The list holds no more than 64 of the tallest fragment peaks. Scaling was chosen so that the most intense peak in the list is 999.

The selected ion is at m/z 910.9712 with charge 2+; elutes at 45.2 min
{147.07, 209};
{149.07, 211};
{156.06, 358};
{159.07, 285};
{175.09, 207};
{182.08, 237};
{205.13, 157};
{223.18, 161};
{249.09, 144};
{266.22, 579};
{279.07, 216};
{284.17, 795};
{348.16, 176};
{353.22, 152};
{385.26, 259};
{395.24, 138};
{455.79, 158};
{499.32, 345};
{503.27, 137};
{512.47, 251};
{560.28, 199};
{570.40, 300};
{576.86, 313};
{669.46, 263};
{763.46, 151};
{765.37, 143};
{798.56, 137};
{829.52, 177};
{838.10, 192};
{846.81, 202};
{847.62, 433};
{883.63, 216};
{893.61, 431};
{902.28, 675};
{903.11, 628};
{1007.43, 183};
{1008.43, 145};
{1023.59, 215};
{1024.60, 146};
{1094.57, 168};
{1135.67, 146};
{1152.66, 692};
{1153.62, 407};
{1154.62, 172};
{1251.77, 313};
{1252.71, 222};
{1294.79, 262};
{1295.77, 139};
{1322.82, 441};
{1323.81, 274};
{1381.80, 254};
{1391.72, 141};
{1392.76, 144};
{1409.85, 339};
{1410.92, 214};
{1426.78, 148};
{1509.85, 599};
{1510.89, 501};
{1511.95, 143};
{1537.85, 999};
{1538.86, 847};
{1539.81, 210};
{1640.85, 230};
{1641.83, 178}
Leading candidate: RVEYSQFLEVASQHK [near certain]
Molecular formula: C81H125N23O25 | Calculated mass: 1819.9217 Da | Error: +3.4 ppm | Explained intensity: 58% | Backbone bonds with an ion: 9 of 14 | Protein's organism: Trypanosoma brucei | Observed mass: 1819.928 Da
Fragment ions:
147.07: y1+
284.17: y2+
499.32: y4+
570.40: y5+
669.46: y6+
798.56: y7+
385.26: b3+
763.46: b6+
1023.59: b8+
512.47: b8++
1152.66: b9+
576.86: b9++
1251.77: b10+
1322.82: b11+
1409.85: b12+
1537.85: b13+
838.10: b14++
266.22: y2-H2O+
395.24: y3-NH3+
1135.67: b9-NH3+
1391.72: b12-H2O+
1392.76: b12-NH3+
1294.79: a11+
1381.80: a12+
902.28: p-H2O++
1024.60: b8+ M+1
1153.62: b9+ M+1
1252.71: b10+ M+1
1323.81: b11+ M+1
1410.92: b12+ M+1
1538.86: b13+ M+1

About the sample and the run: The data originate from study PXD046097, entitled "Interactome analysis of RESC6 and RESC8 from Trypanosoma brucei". This sample is of Trypanosoma brucei origin. Sample details: strain: procyclic form 29-13; material: mitochondrial extract; extract: streptavidin pulldown of biotinylated proteins; genotype: RESC8-TurboID, RESC14 RNAi. Proteins were digested with trypsin. Instrument: Orbitrap Fusion Lumos, HCD. Fragments were measured at unit resolution, so match them within 0.5 m/z.